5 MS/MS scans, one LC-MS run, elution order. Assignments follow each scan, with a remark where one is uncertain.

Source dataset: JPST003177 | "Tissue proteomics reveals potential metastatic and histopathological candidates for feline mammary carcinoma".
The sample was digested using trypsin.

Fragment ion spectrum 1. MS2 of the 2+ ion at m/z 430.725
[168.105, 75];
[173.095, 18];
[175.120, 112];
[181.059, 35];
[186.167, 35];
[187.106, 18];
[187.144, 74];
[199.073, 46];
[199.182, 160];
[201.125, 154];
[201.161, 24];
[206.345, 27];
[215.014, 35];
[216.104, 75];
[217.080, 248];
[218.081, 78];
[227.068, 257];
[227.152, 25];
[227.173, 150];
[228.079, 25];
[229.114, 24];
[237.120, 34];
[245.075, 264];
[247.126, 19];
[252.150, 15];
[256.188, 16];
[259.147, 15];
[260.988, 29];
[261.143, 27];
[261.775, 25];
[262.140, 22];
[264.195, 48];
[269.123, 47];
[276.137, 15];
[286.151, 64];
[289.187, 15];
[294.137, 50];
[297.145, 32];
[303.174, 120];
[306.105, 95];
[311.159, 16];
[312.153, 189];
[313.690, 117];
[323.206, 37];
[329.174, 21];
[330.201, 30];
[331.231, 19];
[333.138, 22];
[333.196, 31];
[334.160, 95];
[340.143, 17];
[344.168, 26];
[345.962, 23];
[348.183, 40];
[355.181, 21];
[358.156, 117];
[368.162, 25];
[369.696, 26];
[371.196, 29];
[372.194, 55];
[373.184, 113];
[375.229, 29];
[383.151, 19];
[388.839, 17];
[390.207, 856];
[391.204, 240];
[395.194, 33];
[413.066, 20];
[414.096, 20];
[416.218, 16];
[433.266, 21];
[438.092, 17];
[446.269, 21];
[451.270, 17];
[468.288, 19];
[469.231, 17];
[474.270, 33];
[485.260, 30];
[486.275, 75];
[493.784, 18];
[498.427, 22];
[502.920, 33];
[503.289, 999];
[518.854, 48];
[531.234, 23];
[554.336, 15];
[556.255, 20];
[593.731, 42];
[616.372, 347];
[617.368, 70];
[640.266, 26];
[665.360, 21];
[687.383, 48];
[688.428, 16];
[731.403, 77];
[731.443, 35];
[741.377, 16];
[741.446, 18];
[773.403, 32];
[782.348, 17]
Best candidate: EDILSQR [99%]
Modifications: none
Intensity explained: 54%
Assignments:
* 503.289 = y4
* 390.207 = y3
* 616.372 = y5
* 245.075 = b2
* 227.068 = b2-H2O
* 217.080 = a2
* 227.173 = internal IL
* 303.174 = y2
* 358.156 = b3
* 373.184 = y3-NH3
* 175.120 = y1
* 731.403 = y6
* 486.275 = y4-NH3
* 286.151 = y2-NH3
* 372.194 = y3-H2O
* 340.143 = b3-H2O
* 252.150 = y4++

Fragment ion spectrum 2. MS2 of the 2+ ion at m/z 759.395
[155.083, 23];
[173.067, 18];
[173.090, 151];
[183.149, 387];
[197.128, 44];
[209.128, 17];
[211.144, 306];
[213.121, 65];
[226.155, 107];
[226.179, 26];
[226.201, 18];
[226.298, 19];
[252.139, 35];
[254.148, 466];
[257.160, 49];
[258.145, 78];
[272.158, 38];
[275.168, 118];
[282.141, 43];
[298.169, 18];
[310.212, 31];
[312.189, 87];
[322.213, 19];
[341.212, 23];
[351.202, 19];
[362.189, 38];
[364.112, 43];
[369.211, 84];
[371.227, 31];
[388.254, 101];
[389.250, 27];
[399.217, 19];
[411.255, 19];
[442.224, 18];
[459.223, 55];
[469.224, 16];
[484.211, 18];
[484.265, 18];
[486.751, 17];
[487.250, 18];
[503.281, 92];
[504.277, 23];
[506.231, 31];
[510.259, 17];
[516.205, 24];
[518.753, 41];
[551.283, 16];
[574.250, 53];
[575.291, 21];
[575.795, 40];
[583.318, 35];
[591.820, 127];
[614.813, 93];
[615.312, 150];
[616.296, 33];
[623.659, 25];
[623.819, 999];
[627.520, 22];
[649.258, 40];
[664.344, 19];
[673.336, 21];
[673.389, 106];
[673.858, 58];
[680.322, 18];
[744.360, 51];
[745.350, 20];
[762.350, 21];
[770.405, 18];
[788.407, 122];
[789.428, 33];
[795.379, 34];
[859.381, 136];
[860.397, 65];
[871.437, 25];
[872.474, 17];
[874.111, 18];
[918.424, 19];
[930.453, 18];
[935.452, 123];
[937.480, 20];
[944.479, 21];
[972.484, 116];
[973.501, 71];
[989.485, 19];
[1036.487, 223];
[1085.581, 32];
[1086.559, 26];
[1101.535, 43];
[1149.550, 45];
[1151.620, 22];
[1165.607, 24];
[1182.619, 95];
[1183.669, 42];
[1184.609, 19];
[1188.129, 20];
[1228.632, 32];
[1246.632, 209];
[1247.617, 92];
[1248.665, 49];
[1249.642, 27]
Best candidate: ATVPLTM[+15.9949]DGLDLQK [99%]
Modifications: oxidation on M7
Intensity explained: 68%
Assignments:
* 623.819 = y11++
* 254.148 = b3-H2O
* 183.149 = internal PL-CO
* 211.144 = internal PL
* 1036.487 = y9
* 1246.632 = y11
* 173.090 = b2
* 615.312 = y11-NH3++
* 591.820 = y11-CH4SO++
* 935.452 = y8
* 788.407 = y7
* 275.168 = y2
* 673.389 = y6
* 388.254 = y3
* 614.813 = y11-H2O++
* 503.281 = y4
* 312.189 = internal PLT
* 369.211 = b4
* 258.145 = y2-NH3
* 459.223 = y8-H2O++
* 574.250 = internal PLTM[+15.9949]D
* 257.160 = y2-H2O
* 197.128 = internal VP
* 518.753 = y9++
* 272.158 = b3
* 1228.632 = y11-H2O
* 1085.581 = y10-CH4SO
* 371.227 = y3-NH3
* 310.212 = internal VPL
* 155.083 = b2-H2O
* 575.291 = y10++
* 351.202 = b4-H2O
* 411.255 = internal TVPL
* 664.344 = y12-H2O++
* 918.424 = y8-NH3
* 770.405 = y7-H2O
* 487.250 = y9-CH4SO++ isotope
* 486.751 = y9-CH4SO++

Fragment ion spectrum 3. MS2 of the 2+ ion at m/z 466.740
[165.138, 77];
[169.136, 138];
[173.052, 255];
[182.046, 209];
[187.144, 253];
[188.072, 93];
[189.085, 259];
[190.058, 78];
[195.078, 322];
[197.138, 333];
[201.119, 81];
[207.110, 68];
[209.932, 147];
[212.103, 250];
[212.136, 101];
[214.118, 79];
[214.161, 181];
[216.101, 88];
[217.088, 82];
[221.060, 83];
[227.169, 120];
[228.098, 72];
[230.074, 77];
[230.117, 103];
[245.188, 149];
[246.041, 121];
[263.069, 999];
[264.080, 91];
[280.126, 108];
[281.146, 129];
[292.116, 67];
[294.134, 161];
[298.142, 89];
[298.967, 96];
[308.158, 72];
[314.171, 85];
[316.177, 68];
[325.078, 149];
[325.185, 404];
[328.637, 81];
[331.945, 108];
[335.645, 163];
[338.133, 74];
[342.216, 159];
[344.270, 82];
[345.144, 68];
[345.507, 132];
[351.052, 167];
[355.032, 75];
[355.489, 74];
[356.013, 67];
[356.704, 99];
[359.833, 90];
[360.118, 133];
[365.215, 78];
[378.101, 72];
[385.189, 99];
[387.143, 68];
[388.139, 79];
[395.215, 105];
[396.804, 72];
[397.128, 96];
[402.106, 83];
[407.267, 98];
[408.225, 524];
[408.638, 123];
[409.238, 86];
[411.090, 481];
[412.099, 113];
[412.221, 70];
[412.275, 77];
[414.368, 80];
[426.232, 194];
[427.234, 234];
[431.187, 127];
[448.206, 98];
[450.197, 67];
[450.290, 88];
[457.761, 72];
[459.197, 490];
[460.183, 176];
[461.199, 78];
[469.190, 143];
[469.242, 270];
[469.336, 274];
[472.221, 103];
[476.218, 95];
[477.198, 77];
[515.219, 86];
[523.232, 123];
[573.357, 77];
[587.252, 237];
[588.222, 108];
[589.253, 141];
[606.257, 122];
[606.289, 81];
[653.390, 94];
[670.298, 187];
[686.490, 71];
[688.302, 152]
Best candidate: unidentified

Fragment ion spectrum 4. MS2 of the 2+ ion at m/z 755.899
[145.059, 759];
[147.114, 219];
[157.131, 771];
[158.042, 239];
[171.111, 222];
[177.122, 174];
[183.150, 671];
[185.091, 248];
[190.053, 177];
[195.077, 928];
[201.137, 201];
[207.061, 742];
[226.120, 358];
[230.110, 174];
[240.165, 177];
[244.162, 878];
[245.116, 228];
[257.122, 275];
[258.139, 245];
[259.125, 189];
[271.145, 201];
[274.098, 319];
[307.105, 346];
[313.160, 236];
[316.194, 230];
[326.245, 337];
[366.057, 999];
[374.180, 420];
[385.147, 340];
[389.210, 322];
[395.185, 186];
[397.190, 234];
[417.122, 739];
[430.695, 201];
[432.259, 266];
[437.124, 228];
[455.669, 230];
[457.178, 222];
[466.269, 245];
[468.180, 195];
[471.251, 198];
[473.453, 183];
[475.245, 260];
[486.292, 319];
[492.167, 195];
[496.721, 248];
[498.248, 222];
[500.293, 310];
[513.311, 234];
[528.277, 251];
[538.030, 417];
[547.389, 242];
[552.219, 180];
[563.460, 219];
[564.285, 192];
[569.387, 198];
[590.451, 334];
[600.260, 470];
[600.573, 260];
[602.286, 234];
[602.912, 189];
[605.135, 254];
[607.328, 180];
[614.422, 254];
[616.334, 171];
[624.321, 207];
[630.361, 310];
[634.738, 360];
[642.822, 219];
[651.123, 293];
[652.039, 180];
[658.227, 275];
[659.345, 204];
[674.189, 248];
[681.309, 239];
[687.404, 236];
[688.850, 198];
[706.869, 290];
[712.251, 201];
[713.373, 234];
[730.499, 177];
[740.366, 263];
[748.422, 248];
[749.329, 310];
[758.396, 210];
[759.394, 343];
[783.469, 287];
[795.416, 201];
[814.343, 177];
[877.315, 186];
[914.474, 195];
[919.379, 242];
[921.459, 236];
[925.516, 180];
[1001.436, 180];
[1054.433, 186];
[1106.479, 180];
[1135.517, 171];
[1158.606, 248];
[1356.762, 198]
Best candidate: none found

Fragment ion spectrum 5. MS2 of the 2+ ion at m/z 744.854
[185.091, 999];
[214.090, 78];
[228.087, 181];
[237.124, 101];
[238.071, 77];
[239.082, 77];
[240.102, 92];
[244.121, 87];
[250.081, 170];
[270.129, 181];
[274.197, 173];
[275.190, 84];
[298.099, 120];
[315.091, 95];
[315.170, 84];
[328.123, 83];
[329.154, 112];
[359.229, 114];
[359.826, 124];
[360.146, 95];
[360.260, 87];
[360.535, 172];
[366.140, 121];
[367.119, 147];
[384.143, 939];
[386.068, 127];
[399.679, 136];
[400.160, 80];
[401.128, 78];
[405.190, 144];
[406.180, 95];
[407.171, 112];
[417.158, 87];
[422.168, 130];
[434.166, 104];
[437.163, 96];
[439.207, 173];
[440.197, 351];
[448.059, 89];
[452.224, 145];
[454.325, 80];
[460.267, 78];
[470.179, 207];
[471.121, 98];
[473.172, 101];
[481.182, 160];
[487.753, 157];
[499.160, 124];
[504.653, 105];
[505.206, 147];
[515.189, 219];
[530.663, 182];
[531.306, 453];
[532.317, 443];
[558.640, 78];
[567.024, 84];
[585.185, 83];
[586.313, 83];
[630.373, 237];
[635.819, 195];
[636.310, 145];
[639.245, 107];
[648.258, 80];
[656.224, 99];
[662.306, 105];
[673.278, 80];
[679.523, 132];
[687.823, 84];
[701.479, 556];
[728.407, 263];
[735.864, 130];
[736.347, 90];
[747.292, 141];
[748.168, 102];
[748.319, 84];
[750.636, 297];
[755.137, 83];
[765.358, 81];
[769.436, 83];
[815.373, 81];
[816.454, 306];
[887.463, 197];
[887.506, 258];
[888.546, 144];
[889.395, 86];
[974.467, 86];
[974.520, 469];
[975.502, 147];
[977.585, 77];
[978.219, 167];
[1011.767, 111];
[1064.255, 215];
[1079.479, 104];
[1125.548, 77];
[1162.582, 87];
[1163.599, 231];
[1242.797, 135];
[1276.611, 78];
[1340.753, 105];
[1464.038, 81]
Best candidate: DPNGMSAWVAWVR [99%]
Modifications: none
Intensity explained: 22%
Assignments:
* 185.091 = a2
* 974.520 = y8
* 531.306 = y4
* 816.454 = y6
* 630.373 = y5
* 515.189 = b5
* 367.119 = b4-NH3
* 735.864 = parent-H2O++
* 366.140 = b4-H2O
* 656.224 = b7-NH3
* 736.347 = parent-NH3++
* 1162.582 = y10
* 460.267 = y3
* 1276.611 = y11